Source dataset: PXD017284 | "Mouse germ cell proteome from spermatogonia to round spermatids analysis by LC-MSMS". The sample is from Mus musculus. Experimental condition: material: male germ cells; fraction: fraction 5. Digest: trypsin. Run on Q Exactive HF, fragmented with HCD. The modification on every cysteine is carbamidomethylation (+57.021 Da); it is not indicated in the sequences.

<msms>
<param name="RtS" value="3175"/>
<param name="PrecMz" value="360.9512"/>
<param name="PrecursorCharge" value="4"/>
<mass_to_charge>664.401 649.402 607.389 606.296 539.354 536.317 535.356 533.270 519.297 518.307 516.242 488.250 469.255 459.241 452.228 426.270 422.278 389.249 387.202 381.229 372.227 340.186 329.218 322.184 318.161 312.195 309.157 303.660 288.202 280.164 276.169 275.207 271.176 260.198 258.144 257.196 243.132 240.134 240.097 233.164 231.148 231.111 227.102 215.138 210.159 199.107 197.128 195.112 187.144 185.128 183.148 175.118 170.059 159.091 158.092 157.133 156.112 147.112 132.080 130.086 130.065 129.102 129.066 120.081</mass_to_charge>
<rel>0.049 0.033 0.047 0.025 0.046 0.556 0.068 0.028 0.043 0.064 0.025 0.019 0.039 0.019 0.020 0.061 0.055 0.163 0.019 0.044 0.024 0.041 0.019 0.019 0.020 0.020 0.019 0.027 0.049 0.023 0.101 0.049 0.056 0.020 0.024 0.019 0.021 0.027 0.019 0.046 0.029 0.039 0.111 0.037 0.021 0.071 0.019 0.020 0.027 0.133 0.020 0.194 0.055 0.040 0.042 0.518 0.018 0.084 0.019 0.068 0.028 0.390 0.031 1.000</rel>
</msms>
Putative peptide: FKEQFPEIFKK
Chance of being right: 0.99
Mods: none
Molecular formula: C71H105N15O17
Theoretical neutral mass: 1439.7813 Da
Intensity explained: 41%
Bond coverage: 8 of 10
From protein: MCG1035416 (mCG_1035416, A0ABJ3HKR0)
Protein positions: 140-150
Species: Mus musculus
Observed mass: 1439.776 Da
Residues whose order the peaks leave open: F1-K2, E3-Q4
Peaks accounted for: 120.081 is immonium F, 129.102 is y1-H2O, 276.169 is b2, 147.112 is y1, 130.086 is y1-NH3, 535.356 is y4, 422.278 is y3, 664.401 is y5, 275.207 is y2, 381.229 is y6(2+), 340.186 is int PEI, 533.270 is b4, 516.242 is b4-NH3, 372.227 is y6-H2O(2+), 257.196 is y2-H2O, 387.202 is b3-H2O